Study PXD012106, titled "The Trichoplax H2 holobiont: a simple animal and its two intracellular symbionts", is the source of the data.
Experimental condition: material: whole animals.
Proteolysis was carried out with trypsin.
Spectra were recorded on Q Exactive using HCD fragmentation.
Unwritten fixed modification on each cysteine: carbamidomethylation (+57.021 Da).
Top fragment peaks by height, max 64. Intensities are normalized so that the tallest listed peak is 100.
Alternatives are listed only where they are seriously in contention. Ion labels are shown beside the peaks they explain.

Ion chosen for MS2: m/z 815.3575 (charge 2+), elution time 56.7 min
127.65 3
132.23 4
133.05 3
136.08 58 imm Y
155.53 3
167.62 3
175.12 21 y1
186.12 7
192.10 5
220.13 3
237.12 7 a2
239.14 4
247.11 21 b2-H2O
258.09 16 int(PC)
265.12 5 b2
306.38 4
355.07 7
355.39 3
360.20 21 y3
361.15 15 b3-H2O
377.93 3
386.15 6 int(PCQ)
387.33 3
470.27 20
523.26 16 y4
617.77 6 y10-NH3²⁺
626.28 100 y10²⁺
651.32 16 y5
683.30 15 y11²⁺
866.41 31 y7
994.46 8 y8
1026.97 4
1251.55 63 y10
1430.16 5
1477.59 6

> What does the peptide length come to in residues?
A total of 13 residues.

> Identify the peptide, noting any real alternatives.
YTNPCQSQQYGQR (almost certain, 99%)

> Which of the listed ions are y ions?
y1, y3, y4, y5, y7, y8, y10 and y11.